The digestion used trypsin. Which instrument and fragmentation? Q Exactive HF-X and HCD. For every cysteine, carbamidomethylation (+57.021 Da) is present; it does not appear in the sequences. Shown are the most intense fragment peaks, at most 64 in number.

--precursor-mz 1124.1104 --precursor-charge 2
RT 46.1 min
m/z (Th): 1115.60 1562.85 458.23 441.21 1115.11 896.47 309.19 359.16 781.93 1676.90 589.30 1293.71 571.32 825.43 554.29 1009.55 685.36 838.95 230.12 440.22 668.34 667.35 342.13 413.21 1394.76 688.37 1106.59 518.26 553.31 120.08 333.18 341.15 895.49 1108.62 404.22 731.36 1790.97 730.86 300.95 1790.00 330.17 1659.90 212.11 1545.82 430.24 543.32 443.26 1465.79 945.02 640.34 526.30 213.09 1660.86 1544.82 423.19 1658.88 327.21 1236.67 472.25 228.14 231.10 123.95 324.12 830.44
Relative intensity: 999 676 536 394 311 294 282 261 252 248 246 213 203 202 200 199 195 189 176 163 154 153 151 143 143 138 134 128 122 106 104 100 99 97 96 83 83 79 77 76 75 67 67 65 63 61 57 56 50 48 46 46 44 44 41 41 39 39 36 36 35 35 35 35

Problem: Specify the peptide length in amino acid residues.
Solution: It has 22 residues.

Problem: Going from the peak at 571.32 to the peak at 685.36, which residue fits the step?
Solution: The peaks are 114.04 apart, matching asparagine (N) with residue mass 114.04.

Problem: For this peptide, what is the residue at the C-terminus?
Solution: Lysine (K).

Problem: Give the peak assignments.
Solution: 1115.60 is precursor-NH3²⁺; 1562.85 is y16; 458.23 is b4; 441.21 is b4-NH3; 896.47 is y9; 359.16 is b3; 781.93 is y16²⁺; 1676.90 is y17; 589.30 is y6; 1293.71 is y13; 571.32 is b5; 825.43 is y8; 554.29 is b5-NH3; 1009.55 is y10; 685.36 is b6; 838.95 is y17²⁺; 230.12 is b2; 440.22 is b4-H2O; 668.34 is b6-NH3; 667.35 is b6-H2O; 342.13 is b3-NH3; 1394.76 is y14; 688.37 is y7; 518.26 is y5; 553.31 is b5-H2O; 333.18 is y3; 341.15 is b3-H2O; 895.49 is y18²⁺; 1108.62 is y11; 404.22 is y4; 1790.00 is y18; 330.17 is int TEV; 212.11 is b2-H2O; 1545.82 is y16-NH3; 430.24 is a4; 543.32 is a5; 443.26 is int TEVI; 1465.79 is y15; 213.09 is b2-NH3; 327.21 is int VIN; 1236.67 is y12; 228.14 is int IN; 231.10 is int TE; 830.44 is y17-NH3²⁺

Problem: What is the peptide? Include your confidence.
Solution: QTEVINPATGQVIAHVANAGEK
Confidence: near certain